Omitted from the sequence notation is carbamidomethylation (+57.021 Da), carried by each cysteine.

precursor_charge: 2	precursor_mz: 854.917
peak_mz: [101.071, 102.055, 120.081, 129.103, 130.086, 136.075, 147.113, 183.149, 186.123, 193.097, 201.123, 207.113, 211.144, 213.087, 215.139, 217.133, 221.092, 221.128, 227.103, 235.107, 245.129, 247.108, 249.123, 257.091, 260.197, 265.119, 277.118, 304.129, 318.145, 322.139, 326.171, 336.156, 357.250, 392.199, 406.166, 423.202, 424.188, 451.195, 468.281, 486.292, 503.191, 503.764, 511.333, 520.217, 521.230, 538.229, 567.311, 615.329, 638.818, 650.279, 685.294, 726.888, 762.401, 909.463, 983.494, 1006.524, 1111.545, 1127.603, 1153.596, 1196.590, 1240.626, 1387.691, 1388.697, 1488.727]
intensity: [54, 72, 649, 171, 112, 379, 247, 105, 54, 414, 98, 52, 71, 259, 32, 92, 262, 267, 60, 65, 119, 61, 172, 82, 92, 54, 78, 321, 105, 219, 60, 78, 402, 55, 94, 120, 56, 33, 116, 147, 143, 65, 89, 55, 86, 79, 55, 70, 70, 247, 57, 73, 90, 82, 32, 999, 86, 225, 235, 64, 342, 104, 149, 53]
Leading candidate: GYTFSFPFFEEPLK
P(correct): 0.99
Close rivals: nothing close
Modified residues: none; Bond coverage: 12 of 13; Source protein: Dimethylaniline monooxygenase [N-oxide-forming] 4 (FMO4, P31512); Location: 329-342; Measured neutral mass: 1707.819 Da; Residues the ladder does not order: G1-Y2
Marked peaks: 102.06 (Imm-E), 120.08 (Imm-F), 129.10 (y1-H2O), 130.09 (y1-NH3), 136.08 (Imm-Y), 147.11 (y1), 183.15 (internal-PL-CO), 193.10 (a2), 207.11 (internal-FS-CO), 211.14 (internal-PL), 217.13 (internal-FP-CO), 221.09 (b2), 221.13 (internal-TF-CO), 227.10 (internal-EP), 235.11 (internal-FS), 245.13 (internal-FP), 247.11 (internal-YT-H2O), 249.12 (internal-TF), 260.20 (y2), 265.12 (internal-YT), 277.12 (internal-FE), 304.13 (b3-H2O), 318.15 (internal-TFS-H2O), 322.14 (b3), 336.16 (internal-TFS), 357.25 (y3), 392.20 (internal-FPF), 424.19 (internal-FFE), 451.20 (b4-H2O), 468.28 (y4-H2O), 486.29 (y4), 503.76 (y8²⁺), 538.23 (b5-H2O), 615.33 (y5), 650.28 (internal-PFFEE), 685.29 (b6-H2O), 762.40 (y6), 909.46 (y7), 1006.52 (y8), 1153.60 (y9), 1240.63 (y10), 1387.69 (y11), 1388.70 (y11 iso1), 1488.73 (y12)

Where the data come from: Sample from Homo sapiens. The sample: method: Q Exactive, LC-MS/MS. Fragmentation method: HCD.